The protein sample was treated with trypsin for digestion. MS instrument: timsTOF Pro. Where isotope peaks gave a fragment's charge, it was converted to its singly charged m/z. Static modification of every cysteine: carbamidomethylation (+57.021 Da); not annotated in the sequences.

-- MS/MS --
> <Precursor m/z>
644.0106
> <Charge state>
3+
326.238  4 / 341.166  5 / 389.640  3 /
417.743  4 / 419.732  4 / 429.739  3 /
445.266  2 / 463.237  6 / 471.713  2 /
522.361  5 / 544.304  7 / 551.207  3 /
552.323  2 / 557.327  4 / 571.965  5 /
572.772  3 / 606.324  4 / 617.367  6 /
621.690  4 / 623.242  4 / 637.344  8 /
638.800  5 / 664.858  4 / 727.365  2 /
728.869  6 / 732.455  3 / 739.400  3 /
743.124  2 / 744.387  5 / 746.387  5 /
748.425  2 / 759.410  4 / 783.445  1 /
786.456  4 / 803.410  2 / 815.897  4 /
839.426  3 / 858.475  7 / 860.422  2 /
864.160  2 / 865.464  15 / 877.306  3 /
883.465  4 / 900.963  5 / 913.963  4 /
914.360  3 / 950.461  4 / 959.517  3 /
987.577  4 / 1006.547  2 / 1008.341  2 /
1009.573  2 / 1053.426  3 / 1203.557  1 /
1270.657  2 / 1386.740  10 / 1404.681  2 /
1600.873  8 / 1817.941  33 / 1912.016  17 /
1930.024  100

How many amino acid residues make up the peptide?
Length: 15 residues.

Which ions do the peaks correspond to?
y7 (858.475) | y7^2 (429.739) | y11 (1386.740) | y12 (1600.873) | y13^2 (865.464) | b4 (544.304) | b7^2 (463.237) | b10 (1270.657) | b11^2 (728.869) | y6-17 (744.387) | b14-18^2 (883.465) | p (1930.024)

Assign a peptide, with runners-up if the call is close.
{"LSEK(+86.04)IMHFPTWVDLK": 0.90}

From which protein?
ATP-dependent RNA helicase DDX1 (Ddx1, Q91VR5), residues 418 to 432.

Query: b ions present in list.
b4, b7, b10 and b11.

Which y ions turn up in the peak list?
y7, y11, y12 and y13.

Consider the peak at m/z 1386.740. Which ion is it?
m/z 1386.740 = y11; the last 11 residues (IMHFPTWVDLK), charge 1+.